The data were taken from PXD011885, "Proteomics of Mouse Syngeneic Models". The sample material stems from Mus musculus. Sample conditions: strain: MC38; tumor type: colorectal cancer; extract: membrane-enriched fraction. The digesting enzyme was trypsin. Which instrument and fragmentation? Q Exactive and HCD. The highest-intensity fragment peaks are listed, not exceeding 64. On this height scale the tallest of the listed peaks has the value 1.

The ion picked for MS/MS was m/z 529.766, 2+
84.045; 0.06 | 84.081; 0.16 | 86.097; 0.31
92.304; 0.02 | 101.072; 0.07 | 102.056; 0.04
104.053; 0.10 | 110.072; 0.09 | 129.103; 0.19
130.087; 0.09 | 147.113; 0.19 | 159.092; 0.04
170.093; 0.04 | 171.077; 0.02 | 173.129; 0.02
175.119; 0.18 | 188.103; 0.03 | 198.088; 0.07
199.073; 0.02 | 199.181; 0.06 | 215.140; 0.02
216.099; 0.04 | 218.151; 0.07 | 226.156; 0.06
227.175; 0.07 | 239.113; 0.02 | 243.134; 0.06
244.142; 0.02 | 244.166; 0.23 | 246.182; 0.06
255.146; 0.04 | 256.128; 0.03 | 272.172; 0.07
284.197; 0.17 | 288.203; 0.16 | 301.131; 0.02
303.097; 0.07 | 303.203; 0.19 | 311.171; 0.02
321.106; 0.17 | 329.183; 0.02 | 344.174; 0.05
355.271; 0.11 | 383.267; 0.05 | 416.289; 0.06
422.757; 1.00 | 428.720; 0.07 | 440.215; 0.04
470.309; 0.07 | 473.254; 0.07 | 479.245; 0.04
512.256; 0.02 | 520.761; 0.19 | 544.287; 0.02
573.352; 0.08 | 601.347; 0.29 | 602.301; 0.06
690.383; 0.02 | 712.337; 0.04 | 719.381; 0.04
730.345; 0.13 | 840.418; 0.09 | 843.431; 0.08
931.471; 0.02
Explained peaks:
84.045	immonium E-H2O
86.097	immonium L/I
101.072	a(1)
102.056	immonium E
175.119	y(1)
188.103	a(2)
198.088	b(2)-H2O
199.073	b(2)-NH3
216.099	b(2)
255.146	y(2)-NH3
272.172	y(2)
311.171	b(3)-H2O
329.183	b(3)
440.215	b(4)-H2O
473.254	y(4)
520.761	precursor-H2O 2+
544.287	y(5)
712.337	y(7)-H2O
730.345	y(7)
843.431	y(8)
Peptide call: QSLEGASNPR, probability 99%
Monoisotopic mass: 1057.5152 Da | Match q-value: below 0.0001 | Species: Mus musculus